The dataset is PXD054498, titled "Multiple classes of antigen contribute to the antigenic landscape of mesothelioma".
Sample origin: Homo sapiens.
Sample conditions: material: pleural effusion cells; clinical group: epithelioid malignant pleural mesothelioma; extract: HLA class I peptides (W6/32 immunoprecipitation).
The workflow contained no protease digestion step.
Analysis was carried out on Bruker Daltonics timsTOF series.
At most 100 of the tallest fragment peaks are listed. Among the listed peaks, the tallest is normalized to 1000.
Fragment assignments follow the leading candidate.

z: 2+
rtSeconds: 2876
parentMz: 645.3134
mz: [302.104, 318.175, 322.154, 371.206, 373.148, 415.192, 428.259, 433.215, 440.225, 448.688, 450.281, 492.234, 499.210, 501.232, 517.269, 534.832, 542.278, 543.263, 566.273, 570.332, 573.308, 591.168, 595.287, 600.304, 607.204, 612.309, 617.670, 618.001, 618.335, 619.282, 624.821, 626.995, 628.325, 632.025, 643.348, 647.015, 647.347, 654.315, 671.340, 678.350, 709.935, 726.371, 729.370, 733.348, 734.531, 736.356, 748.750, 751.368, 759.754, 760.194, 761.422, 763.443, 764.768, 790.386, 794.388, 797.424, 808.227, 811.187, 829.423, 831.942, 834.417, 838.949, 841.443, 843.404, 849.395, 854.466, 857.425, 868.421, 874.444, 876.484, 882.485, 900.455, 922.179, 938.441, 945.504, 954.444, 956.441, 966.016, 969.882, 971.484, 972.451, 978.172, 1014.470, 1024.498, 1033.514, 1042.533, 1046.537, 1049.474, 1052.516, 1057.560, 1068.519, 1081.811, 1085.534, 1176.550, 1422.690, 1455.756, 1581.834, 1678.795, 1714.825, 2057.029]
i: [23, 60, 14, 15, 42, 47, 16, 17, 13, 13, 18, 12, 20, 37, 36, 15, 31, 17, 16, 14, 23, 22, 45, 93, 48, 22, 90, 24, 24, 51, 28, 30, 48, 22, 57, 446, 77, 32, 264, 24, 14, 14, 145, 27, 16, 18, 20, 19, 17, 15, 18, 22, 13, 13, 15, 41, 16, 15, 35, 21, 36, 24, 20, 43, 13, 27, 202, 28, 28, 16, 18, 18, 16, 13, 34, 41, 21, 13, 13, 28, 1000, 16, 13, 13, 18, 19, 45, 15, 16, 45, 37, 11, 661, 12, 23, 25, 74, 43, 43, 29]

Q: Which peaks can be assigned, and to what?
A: 318.175 is y2; 433.215 is y3; 619.282 is y4; 945.504 is y7; 1046.537 is y8; 501.232 is b4; 600.304 is b5; 671.340 is b6; 857.425 is b7; 972.451 is b8; 1085.534 is b9; 543.263 is b9++; 415.192 is y3-H2O; 654.315 is b6-NH3; 954.444 is b8-H2O; 1068.519 is b9-NH3; 643.348 is a6; 829.423 is a7; 373.148 is AWD internal; 428.259 is TRVA internal

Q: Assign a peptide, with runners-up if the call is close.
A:
* NETRVAWDLW [0.99]

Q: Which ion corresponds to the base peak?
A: The m/z 972.451 peak is b8, meaning the first 8 residues (NETRVAWD), charge 1+.